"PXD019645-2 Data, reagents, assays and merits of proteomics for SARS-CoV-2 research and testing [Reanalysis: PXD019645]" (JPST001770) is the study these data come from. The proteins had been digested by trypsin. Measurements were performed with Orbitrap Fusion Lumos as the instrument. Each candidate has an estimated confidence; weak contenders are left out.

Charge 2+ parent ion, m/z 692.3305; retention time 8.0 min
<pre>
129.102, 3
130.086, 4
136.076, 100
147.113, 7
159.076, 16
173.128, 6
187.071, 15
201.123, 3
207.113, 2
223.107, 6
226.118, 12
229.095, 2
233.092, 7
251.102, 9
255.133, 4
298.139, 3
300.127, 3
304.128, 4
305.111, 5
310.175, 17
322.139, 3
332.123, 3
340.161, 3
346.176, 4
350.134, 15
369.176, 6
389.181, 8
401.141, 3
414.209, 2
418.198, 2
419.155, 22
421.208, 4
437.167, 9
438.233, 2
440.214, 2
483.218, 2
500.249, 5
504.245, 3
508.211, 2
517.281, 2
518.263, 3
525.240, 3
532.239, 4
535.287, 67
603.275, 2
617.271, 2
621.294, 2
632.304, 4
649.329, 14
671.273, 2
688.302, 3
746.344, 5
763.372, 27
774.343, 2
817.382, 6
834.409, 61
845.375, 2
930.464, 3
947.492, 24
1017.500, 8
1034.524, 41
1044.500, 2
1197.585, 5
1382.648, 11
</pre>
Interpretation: DAYSLANNPQYK (confident, 99%)
Mods: none; Precursor mass error: -0.1 ppm; Share of listed intensity explained: 87%; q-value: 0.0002; Measured neutral mass: 1382.646 Da
Peaks accounted for:
m/z 129.102: y1-H2O
m/z 130.086: y1-NH3
m/z 136.076: Y immonium
m/z 147.113: y1
m/z 159.076: a2
m/z 173.128: SL-CO internal
m/z 187.071: b2
m/z 201.123: SL internal
m/z 223.107: YS-CO internal
m/z 226.118: PQ internal
m/z 229.095: NN internal
m/z 233.092: YS-H2O internal
m/z 251.102: YS internal
m/z 310.175: y2
m/z 322.139: a3
m/z 332.123: b3-H2O
m/z 340.161: NPQ internal
m/z 350.134: b3
m/z 389.181: PQY internal
m/z 419.155: b4-H2O
m/z 421.208: y3-NH3
m/z 437.167: b4
m/z 438.233: y3
m/z 518.263: y4-NH3
m/z 532.239: b5-H2O
m/z 535.287: y4
m/z 603.275: b6-H2O
m/z 632.304: y5-NH3
m/z 649.329: y5
m/z 746.344: y6-NH3
m/z 763.372: y6
m/z 817.382: y7-NH3
m/z 834.409: y7
m/z 930.464: y8-NH3
m/z 947.492: y8
m/z 1017.500: y9-NH3
m/z 1034.524: y9
m/z 1197.585: y10